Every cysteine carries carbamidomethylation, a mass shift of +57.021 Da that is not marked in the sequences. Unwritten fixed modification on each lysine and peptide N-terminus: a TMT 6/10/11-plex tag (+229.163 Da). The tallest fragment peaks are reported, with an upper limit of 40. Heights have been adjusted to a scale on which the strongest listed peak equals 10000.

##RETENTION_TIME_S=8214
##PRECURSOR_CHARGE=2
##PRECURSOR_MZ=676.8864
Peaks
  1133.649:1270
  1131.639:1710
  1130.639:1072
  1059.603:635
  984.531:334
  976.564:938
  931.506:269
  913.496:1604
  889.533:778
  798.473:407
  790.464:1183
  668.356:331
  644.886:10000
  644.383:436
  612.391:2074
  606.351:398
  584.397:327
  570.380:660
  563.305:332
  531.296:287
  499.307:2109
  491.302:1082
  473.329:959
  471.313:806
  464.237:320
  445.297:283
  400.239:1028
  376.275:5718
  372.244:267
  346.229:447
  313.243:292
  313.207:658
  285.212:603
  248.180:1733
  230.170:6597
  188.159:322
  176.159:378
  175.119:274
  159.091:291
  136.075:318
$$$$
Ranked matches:
  M[Oxidation]SVIWDK: confident
Chemical formula: C56[13C]8H103N11[15N]2O16S
Precursor neutral mass: 1351.758 Da
Stretches of unproven order: I4-W5
Fragment annotation: 376.28 is y1 | 491.30 is y2 | 790.46 is y4 | 889.53 is y5 | 976.56 is y6 | 464.24 is b2 | 563.31 is b3 | 400.24 is b2-CH4SO | 499.31 is b3-CH4SO | 612.39 is b4-CH4SO | 798.47 is b5-CH4SO | 913.50 is b6-CH4SO | 644.89 is precursor-CH4SO++ | 159.09 is imm(W) | 230.17 is cleaved tag

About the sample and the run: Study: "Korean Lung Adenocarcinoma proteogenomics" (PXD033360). The sample was obtained from Homo sapiens. The sample: material: lung tissue; clinical group: never-smoker lung adenocarcinoma without EGFR or ALK alteration; extract: tryptic peptides, high-pH reversed-phase fraction, global proteome; fraction: 21. The digestion used trypsin. Fragmentation was carried out by HCD, with Q Exactive as the instrument.